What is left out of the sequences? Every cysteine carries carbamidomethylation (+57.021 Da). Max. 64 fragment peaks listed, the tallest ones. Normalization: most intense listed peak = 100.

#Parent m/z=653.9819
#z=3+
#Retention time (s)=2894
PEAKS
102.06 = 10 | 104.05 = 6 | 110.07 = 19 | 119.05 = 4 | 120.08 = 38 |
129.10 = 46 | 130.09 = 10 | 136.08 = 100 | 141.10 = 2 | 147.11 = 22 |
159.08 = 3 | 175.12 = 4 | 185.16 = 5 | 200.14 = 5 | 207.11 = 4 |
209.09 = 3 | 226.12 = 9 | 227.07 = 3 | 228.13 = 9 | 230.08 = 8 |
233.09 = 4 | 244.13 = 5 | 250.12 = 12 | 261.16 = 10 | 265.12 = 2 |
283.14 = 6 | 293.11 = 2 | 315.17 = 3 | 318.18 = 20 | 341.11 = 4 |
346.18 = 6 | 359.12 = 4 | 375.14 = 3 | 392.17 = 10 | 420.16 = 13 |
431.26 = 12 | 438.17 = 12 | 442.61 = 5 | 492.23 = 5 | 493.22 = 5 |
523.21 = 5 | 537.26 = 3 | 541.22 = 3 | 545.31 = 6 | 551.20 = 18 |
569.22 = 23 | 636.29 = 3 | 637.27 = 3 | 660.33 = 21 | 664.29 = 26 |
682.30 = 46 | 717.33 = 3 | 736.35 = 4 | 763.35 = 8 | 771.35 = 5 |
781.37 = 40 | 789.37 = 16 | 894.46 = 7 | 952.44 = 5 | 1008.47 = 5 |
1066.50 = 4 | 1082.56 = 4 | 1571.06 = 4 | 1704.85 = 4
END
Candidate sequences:
1. EGNHMLVLNYEDNLGNK	99%
Mods: none | Molecular formula: C83H130N24O29S | Calculated monoisotopic mass: 1958.9156 Da | Mass error: +4.2 ppm | Intensity explained: 77% | Backbone bonds with an ion: 13 of 16 | Observed mass: 1958.924 Da | Residues the ladder does not order: E1-H4
Peak identities:
a_1	102.06
immonium M	104.05
immonium H	110.07
y_1-H2O	129.10
y_1-NH3	130.09
immonium Y	136.08
y_1	147.11
a_2	159.08
int LN-CO	200.14
int LN	228.13
int DN	230.08
y_2-NH3	244.13
y_2	261.16
int YE-CO	265.12
int YE	293.11
y_3	318.18
int EDN-H2O	341.11
int EDN	359.12
b_4-H2O	420.16
y_4	431.26
b_4	438.17
a_5	541.22
y_5	545.31
b_5-H2O	551.20
b_5	569.22
y_6	660.33
b_6-H2O	664.29
b_6	682.30
b_7-H2O	763.35
y_7-H2O	771.35
b_7	781.37
y_7	789.37
b_8	894.46
y_8	952.44
y_9	1066.50

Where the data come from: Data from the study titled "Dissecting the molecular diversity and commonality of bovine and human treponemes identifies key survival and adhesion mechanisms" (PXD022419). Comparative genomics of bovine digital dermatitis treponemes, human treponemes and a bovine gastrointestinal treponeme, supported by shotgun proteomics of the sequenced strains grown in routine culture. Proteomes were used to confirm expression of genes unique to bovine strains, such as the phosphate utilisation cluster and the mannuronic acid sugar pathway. Sample conditions: material: cell pellet. Cleavage enzyme: trypsin. The measurements were made on Q Exactive.